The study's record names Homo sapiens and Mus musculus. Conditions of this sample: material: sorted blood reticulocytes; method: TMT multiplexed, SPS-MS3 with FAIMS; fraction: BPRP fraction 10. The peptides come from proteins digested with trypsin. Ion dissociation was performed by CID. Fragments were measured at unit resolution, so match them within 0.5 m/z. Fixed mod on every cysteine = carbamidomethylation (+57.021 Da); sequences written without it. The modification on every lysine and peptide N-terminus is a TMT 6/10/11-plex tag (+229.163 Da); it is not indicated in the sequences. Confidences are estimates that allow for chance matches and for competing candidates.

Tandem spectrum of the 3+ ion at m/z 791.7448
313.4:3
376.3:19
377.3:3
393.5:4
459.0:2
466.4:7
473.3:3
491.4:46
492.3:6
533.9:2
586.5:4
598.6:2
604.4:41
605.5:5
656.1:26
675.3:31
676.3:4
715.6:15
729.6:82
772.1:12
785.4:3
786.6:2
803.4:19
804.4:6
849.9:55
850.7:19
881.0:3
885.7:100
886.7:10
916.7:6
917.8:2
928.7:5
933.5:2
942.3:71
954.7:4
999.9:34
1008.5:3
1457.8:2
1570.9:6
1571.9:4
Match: HVPCVEDEDFIQALDK
How sure: secure
PTMs: only the fixed ones | Chemical formula: C99[13C]8H167N23[15N]2O33S | Theoretical neutral mass: 2372.2088 Da | Error: +1.6 ppm | Cleavages seen: 10 of 15 | Order taken from the database: H1-V2, P3-D7
Identified fragments:
m/z 376.3: y1 +K
m/z 491.4: y2 +D
m/z 604.4: y3 +L
m/z 675.3: y4 +A
m/z 803.4: y5 +Q
m/z 916.7: y6 +I
m/z 459.0: y6++
m/z 954.7: y14++
m/z 466.4: b2 +HV
m/z 533.9: b7++
m/z 598.6: b8++ +E
m/z 656.1: b9++ +D
m/z 1457.8: b10 +F
m/z 729.6: b10++
m/z 1570.9: b11 +I
m/z 849.9: b12++ +Q
m/z 885.7: b13++ +A
m/z 942.3: b14++ +L
m/z 999.9: b15++ +D
m/z 473.3: y2-H2O
m/z 586.5: y3-H2O
m/z 785.4: y5-H2O
m/z 377.3: y1 M+1
m/z 492.3: y2 M+1
m/z 605.5: y3 M+1
m/z 676.3: y4 M+1
m/z 804.4: y5 M+1
m/z 917.8: y6 M+1
m/z 1571.9: b11 M+1